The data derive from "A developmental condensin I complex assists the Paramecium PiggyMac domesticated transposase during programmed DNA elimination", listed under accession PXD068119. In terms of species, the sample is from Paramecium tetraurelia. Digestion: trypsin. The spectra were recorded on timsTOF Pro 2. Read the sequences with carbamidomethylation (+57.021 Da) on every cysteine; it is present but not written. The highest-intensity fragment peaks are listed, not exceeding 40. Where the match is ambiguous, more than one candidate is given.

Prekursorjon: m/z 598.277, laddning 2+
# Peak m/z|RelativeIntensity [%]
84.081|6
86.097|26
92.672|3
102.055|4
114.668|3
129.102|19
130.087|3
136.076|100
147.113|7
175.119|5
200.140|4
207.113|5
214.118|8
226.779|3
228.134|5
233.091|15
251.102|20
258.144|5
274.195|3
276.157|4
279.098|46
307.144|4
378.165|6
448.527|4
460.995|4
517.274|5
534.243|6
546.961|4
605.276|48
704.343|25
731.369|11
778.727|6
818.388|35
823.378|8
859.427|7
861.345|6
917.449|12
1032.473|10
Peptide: YDVNVAEEEK
Reliability: confident
Close rivals: none
Calculated mass: 1194.5404 Da
Bond coverage: 8 of 9
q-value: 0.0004
Order not shown by the fragments: none
Explained peaks:
mz,ion
147.113,y1
276.157,y2
534.243,y4
605.276,y5
704.343,y6
818.388,y7
917.449,y8
1032.473,y9
279.098,b2
378.165,b3
129.102,y1-H2O
130.087,y1-NH3
258.144,y2-H2O
251.102,a2
214.118,int(VN)
84.081,immonium K-NH3
102.055,immonium E
136.076,immonium Y